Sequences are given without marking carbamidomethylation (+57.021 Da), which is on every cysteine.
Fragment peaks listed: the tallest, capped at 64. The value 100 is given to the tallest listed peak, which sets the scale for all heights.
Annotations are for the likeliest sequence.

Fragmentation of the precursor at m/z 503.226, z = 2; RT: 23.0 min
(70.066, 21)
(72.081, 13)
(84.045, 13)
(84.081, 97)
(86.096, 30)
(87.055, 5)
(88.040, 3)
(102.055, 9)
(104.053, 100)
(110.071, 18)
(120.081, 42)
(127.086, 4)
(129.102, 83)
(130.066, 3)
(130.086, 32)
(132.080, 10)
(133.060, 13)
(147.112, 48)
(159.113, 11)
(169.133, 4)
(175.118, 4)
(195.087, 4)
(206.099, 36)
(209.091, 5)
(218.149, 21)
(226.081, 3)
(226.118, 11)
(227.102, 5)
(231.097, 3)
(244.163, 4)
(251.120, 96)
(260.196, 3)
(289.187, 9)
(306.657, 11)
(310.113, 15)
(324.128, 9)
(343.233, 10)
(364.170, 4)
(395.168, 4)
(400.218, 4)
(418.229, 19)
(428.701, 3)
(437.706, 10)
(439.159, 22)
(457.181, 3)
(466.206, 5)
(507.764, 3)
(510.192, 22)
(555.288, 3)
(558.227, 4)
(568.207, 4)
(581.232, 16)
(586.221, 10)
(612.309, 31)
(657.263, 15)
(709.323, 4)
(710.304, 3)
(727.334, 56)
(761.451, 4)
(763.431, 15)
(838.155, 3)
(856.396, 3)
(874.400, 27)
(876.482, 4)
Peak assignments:
147.112,y1 +K
218.149,y2 +A
289.187,y3 +A
418.229,y4 +E
555.288,y5 +H
612.309,y6 +G
306.657,y6^2+
727.334,y7 +D
364.170,y7^2+
874.400,y8 +F
437.706,y8^2+
129.102,y1-H2O
130.086,y1-NH3
400.218,y4-H2O
709.323,y7-H2O
710.304,y7-NH3
856.396,y8-H2O
428.701,y8-H2O^2+
251.120,a2
195.087,internal GH
310.113,internal DGH
324.128,internal GHE
395.168,internal GHEA
439.159,internal DGHE
457.181,internal FDGH
84.045,Imm-E-H2O
84.081,Imm-K-NH3
88.040,Imm-D
102.055,Imm-E
104.053,Imm-M
110.071,Imm-H
120.081,Imm-F
Possible identities:
* MFDGHEAAK: 99%
Formula: C43H64N12O14S | Bond coverage: 8 of 8 | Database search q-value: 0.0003 | Source protein: AUH (MEDL_12430, A0A8S3QPT5) | Neutral mass: 1004.437 Da | Order taken from the database: none

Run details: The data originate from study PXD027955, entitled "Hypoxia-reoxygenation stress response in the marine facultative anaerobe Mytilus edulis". Biological source: Mytilus edulis. Proteolytic enzyme: trypsin. The instrument was Q Exactive.